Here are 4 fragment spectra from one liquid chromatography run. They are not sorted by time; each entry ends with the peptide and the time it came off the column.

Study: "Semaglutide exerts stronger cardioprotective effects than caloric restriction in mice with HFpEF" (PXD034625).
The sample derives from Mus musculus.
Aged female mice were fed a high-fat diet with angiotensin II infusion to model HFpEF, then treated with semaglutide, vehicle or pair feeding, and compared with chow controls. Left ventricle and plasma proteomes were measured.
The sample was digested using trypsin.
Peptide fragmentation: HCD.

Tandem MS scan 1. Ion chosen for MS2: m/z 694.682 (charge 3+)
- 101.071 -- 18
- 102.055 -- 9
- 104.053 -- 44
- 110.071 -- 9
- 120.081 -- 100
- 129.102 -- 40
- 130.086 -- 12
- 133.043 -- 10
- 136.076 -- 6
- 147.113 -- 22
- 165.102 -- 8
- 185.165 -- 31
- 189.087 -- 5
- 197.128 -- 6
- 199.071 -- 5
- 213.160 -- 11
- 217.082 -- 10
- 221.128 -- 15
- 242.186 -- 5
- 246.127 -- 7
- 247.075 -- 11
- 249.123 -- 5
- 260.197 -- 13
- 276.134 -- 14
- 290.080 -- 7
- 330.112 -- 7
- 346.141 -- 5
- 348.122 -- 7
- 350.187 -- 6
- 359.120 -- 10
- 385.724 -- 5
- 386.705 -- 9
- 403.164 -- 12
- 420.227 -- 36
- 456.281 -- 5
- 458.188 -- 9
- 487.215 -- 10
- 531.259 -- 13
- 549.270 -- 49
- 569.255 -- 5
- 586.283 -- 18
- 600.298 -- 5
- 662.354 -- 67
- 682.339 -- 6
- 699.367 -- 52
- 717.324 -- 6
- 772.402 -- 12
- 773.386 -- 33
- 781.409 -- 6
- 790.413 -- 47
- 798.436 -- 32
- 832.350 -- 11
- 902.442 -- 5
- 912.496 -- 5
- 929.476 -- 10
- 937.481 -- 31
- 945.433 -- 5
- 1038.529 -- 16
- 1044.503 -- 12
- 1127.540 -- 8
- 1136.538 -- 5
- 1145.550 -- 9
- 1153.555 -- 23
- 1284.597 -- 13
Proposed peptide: VLKDNEVMDTFQIEC[Carbamidomethyl]LK (0.99)
Ions assigned:
ion	m/z
immonium F	120.081
y5	662.354
b6	699.367
y4	549.270
y6	790.413
immonium M	104.053
y1-H2O	129.102
y3	420.227
y6-NH3	773.386
b7	798.436
a2	185.165
y7	937.481
y9	1153.555
y1	147.113
immonium Q	101.071
y8	1038.529
int. TF-CO	221.128
int. FQ	276.134
y10	1284.597
y2	260.197
y4-H2O	531.259
y6-H2O	772.402
b9	1044.503
int. IEC[Carbamidomethyl]	403.164
y1-NH3	130.086
b2	213.160
int. MD	247.075
int. DT	217.082
int. DNE	359.120
immonium C(cam)	133.043
int. KDNE	487.215
b8	929.476
y6-H2O 2+	386.705
immonium E	102.055
int. DNEV	458.188
b10	1145.550
b10-H2O	1127.540
int. EC[Carbamidomethyl]	290.080
int. MDT-H2O	330.112
int. MDT	348.122
b6 2+	350.187
b6-NH3	682.339
b7-NH3	781.409
int. TF	249.123
int. VMD	346.141
y2-H2O	242.186
int. DT-H2O	199.071
b4	456.281
int. DT-CO	189.087
y9-NH3	1136.538
Elution time: 45.1 minutes

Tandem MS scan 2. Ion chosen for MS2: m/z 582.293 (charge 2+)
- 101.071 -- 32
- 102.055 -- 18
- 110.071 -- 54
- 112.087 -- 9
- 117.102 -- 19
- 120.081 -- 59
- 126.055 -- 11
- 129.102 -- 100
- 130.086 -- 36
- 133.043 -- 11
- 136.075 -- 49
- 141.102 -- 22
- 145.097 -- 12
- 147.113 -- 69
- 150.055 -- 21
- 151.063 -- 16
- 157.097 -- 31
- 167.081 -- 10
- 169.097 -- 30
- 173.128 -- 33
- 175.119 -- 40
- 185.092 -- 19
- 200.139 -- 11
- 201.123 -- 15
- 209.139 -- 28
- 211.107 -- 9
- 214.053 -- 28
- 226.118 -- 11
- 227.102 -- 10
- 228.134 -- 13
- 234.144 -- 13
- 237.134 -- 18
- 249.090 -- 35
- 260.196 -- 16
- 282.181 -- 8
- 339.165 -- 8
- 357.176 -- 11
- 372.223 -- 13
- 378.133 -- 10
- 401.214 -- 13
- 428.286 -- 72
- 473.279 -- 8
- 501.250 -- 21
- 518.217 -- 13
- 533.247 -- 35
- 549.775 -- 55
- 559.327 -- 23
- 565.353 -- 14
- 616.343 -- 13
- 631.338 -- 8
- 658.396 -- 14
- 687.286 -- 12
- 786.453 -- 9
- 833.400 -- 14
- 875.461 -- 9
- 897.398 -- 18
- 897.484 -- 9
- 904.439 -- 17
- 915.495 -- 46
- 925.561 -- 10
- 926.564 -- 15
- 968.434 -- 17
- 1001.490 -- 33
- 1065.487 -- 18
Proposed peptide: TM[Oxidation]EQVMPALK (0.99)
Ions assigned:
ion	m/z
y1-H2O	129.102
y4	428.286
y1	147.113
y8	915.495
y1-NH3	130.086
b2	249.090
immonium Q	101.071
y5	559.327
b2-CH4SO	185.092
immonium E	102.055
y2	260.196
y6	658.396
int. EQV	357.176
b3	378.133
y7	786.453
y8-H2O	897.484
int. EQV-H2O	339.165
int. PAL	282.181
Elution time: 25.9 minutes

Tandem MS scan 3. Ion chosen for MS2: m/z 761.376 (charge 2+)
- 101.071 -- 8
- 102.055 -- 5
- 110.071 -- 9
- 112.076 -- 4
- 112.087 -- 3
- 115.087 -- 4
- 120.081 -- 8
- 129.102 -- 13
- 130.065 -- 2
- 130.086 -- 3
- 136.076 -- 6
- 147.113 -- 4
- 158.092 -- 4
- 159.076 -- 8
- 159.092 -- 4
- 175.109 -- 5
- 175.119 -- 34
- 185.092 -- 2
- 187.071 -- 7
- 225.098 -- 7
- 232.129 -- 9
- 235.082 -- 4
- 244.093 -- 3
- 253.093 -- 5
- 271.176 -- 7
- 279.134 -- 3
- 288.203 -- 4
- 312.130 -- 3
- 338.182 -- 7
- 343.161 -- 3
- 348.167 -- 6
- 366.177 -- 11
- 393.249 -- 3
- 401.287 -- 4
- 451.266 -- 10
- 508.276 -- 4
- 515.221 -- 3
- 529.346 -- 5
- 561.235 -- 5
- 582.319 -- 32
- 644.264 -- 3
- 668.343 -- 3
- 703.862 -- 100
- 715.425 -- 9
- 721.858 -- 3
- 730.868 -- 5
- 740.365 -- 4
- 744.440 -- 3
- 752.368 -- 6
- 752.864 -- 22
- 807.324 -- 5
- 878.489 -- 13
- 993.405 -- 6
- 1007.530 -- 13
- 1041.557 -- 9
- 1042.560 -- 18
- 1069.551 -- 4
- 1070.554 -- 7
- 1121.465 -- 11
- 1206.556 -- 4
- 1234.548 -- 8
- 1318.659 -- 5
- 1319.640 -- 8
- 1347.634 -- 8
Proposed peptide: DAGDREYWQLLR (0.99)
Ions assigned:
ion	m/z
y11 2+	703.862
y1	175.119
y8 2+	582.319
precursor-NH3 2+	752.864
y6	878.489
y7	1007.530
b9	1121.465
y5	715.425
b10	1234.548
immonium Q	101.071
a11	1319.640
a2	159.076
b11	1347.634
b2	187.071
y2-NH3	271.176
b8	993.405
precursor-H2O 2+	752.368
immonium Y	136.076
y4	529.346
y10-NH3	1318.659
immonium E	102.055
b9 2+	561.235
b7	807.324
y1-NH3	158.092
a10	1206.556
y3	401.287
immonium W	159.092
y2	288.203
y10 2+	668.343
immonium R-NH3	112.087
b3	244.093
b5	515.221
b6	644.264
Elution time: 41.9 minutes

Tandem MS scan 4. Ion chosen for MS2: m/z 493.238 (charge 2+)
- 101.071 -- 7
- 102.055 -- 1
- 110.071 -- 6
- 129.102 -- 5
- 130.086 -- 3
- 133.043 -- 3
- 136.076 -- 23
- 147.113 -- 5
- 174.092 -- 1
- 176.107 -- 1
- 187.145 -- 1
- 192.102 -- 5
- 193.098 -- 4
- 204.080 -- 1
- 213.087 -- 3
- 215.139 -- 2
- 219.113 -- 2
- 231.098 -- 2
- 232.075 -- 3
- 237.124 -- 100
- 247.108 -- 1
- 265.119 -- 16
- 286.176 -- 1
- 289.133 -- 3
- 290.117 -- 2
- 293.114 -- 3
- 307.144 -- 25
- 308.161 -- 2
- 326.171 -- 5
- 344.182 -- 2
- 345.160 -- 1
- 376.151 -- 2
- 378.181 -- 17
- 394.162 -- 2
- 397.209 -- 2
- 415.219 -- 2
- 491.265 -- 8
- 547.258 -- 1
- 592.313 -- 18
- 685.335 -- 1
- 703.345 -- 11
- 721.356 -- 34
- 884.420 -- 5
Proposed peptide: TYETLAC[Carbamidomethyl]K (0.99)
Ions assigned:
ion	m/z
a2	237.124
y6	721.356
y2	307.144
immonium Y	136.076
y5	592.313
y3	378.181
b2	265.119
y6-H2O	703.345
y4	491.265
y1	147.113
y7	884.420
y1-H2O	129.102
int. ETL-H2O	326.171
y2-H2O	289.133
int. YE	293.114
int. AC[Carbamidomethyl]	232.075
immonium C(cam)	133.043
y1-NH3	130.086
int. ET-H2O	213.087
b3	394.162
int. ETL	344.182
int. ETLA	415.219
b3-H2O	376.151
int. TL	215.139
int. ET	231.098
y2-NH3	290.117
immonium E	102.055
int. TLA	286.176
int. LAC[Carbamidomethyl]	345.160
b2-H2O	247.108
int. TL-CO	187.145
int. AC[Carbamidomethyl]-CO	204.080
Elution time: 14.1 minutes